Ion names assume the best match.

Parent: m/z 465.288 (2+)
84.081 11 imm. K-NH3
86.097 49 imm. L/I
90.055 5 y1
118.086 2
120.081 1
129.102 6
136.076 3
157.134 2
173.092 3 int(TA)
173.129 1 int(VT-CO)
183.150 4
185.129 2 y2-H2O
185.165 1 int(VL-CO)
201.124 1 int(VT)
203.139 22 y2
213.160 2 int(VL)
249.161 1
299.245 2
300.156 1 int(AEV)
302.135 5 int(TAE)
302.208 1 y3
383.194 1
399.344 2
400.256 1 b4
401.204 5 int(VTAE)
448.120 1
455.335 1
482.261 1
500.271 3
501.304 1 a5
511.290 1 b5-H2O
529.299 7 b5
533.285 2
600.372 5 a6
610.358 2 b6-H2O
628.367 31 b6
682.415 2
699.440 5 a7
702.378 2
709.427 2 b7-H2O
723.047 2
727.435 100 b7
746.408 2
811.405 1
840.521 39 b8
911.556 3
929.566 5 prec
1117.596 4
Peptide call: KVTAEVVLA - high
Calculated mass: 928.5593 Da | Matched intensity: 87% | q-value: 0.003

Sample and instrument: In terms of species, the sample is from Homo sapiens. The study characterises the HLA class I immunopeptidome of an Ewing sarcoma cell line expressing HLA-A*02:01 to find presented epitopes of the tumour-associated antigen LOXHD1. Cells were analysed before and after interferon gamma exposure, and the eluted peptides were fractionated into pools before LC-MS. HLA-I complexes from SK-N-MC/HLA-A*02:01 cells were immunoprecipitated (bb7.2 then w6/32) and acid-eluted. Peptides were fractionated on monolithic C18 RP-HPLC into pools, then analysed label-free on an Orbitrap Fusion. Sample details: run type: fraction series; strain: SK-N-MC expressing HLA-A*02:01; material: cells; health: Ewing sarcoma; treatment: untreated; extract: HLA class I peptides (bb7.2 immunoprecipitation); fraction: 7. Sample preparation did not include digestion with a protease. Acquisition instrument: Orbitrap Fusion.